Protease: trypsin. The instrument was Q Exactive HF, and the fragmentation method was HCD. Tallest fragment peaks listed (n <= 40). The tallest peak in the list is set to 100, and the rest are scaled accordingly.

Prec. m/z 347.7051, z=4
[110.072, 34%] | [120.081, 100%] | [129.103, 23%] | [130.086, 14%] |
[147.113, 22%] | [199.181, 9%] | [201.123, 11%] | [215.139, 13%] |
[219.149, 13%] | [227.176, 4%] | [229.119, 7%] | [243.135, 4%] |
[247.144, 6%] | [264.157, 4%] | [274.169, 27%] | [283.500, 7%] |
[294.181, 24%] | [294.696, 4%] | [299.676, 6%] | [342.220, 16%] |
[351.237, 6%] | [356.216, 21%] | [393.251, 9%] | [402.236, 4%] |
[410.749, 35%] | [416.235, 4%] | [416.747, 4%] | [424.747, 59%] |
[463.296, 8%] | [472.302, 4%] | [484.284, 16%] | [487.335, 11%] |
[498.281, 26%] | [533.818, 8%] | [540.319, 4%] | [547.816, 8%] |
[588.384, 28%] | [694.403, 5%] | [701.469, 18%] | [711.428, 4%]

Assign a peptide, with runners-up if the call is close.
(+42.01)-ATRRALHFVFK
Probability: 99%

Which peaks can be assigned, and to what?
imm H 110.072, imm F 120.081, y1-H2O 129.103, y1-NH3 130.086, y1 147.113, int FV-CO 219.149, int FV 247.144, b4^2 264.157, b7^3 283.500, y2 294.181, b5^2 299.676, b6^2 356.216, y3 393.251, b7-NH3^2 416.235, b7^2 424.747, b8^2 498.281, y4 540.319, b9^2 547.816, b6-NH3 694.403, b6 711.428